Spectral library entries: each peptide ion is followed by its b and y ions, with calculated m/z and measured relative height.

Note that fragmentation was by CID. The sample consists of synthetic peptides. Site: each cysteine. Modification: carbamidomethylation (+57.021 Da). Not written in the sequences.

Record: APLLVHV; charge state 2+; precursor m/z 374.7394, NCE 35
169.097	12 = b2
255.145	4 = y2
282.181	6 = b3
290.694	9 = y5++
316.200	10 = b6++
339.221	100 = y6++
354.214	12 = y3
395.265	5 = b4
467.298	17 = y4
494.334	2 = b5
580.382	38 = y5
631.393	3 = b6
677.434	4 = y6

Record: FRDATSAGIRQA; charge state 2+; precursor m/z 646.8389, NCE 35
304.177	8 = b2
339.664	3 = b6++
374.215	4 = y3
375.182	4 = b7++
402.222	6 = y8++
419.204	19 = b3
460.235	7 = b9++
487.299	7 = y4
490.241	4 = b4
495.254	4 = y10++
538.286	59 = b10++
544.320	13 = y5
573.305	17 = y11++
591.289	15 = b5
602.315	100 = b11++
615.357	23 = y6
678.321	2 = b6
702.389	11 = y7
749.358	6 = b7
803.437	14 = y8
806.379	10 = b8
874.474	26 = y9
919.463	9 = b9
989.501	21 = y10
1075.564	11 = b10

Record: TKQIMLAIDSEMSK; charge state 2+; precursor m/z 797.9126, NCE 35
230.150	2 = b2
234.145	4 = y2
358.208	22 = b3
365.185	9 = y3
393.731	2 = b7++
440.708	4 = y8++
471.293	22 = b4
494.228	4 = y4
497.250	2 = y9++
507.786	2 = b9++
551.302	7 = b10++
562.770	4 = y10++
581.260	38 = y5
602.333	29 = b5
615.824	4 = b11++
619.312	4 = y11++
681.344	7 = b12++
683.341	18 = y12++
696.287	49 = y6
715.417	49 = b6
724.860	13 = b13++
747.389	27 = y13++
786.454	36 = b7
809.371	49 = y7
880.408	96 = y8
899.538	36 = b8
993.492	78 = y9
1014.565	31 = b9
1101.597	4 = b10
1124.533	100 = y10
1230.640	11 = b11
1237.617	71 = y11
1361.680	16 = b12
1365.675	78 = y12
1448.712	13 = b13

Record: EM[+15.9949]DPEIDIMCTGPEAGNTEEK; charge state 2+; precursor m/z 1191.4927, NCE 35
392.112	1 = b3
405.198	2 = y3
506.246	6 = y4
618.208	3 = b5
620.289	5 = y5
677.310	30 = y6
712.295	1 = y13++
731.292	22 = b6
748.347	28 = y7
846.319	10 = b7
877.390	4 = y8
882.893	2 = y16++
947.414	2 = y17++
959.403	40 = b8
974.443	56 = y9
995.940	75 = y18++
1031.464	93 = y10
1053.454	12 = y19++
1090.443	34 = b9
1126.971	3 = y20++
1132.512	51 = y11
1250.474	13 = b10
1292.542	91 = y12
1351.521	20 = b11
1408.543	10 = b12
1423.583	100 = y13
1536.667	38 = y14
1634.638	12 = b14
1651.694	67 = y15
1705.675	9 = b15
1764.778	12 = y16
1876.740	2 = b17
1977.787	2 = b18
1990.873	7 = y18

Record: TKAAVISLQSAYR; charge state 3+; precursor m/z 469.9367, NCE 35
175.119	4 = y1
230.150	9 = b2
248.629	5 = y4++
292.692	9 = b6++
301.187	1 = b3
312.659	20 = y5++
336.208	8 = b7++
338.182	23 = y2
369.201	26 = y6++
372.224	7 = b4
392.750	34 = b8++
409.219	40 = y3
412.717	34 = y7++
456.779	85 = b9++
471.293	4 = b5
496.251	100 = y4
500.295	22 = b10++
518.793	6 = y9++
535.814	14 = b11++
584.377	40 = b6
589.830	6 = y11++
617.346	3 = b12++
624.310	91 = y5
653.878	26 = y12++
671.409	30 = b7
737.394	10 = y6
784.493	13 = b8
824.426	12 = y7
912.551	3 = b9

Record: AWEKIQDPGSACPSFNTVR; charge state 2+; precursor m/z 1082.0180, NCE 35
387.166	1 = b3
515.261	2 = b4
628.345	8 = b5
756.404	4 = b6
820.431	9 = y7
871.431	57 = b7
888.939	5 = y16++
953.460	5 = y17++
980.462	4 = y8
1025.505	1 = b9
1046.500	2 = y18++
1051.499	5 = y9
1112.537	1 = b10
1138.531	2 = y10
1183.574	2 = b11
1195.552	2 = y11
1292.605	100 = y12
1343.605	3 = b12
1407.632	10 = y13
1535.691	8 = y14
1648.775	5 = y15
1988.917	1 = b18

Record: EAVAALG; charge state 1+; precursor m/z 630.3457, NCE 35
331.198	2 = y4
371.193	3 = b4
430.266	2 = y5
442.230	24 = b5
555.314	100 = b6

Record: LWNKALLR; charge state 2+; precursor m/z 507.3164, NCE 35
175.119	14 = y1
288.203	8 = y2
300.171	34 = b2
300.713	10 = y5++
357.735	18 = y6++
401.287	18 = y3
414.214	18 = b3
420.261	2 = b7++
450.774	78 = y7++
472.324	58 = y4
542.309	6 = b4
600.419	44 = y5
613.346	6 = b5
714.462	100 = y6
726.430	6 = b6
839.514	10 = b7
900.541	4 = y7

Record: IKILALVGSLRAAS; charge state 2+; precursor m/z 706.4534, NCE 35
242.186	4 = b2
355.270	6 = b3
404.225	8 = y4
468.354	4 = b4
517.309	8 = y5
539.392	11 = b5
582.895	24 = b11++
604.341	23 = y6
618.414	21 = b12++
652.476	19 = b6
653.932	100 = b13++
661.363	56 = y7
751.544	36 = b7
760.431	27 = y8
808.565	13 = b8
873.515	20 = y9
895.598	6 = b9
944.552	17 = y10
1008.682	6 = b10
1057.636	14 = y11
1164.783	5 = b11
1170.720	15 = y12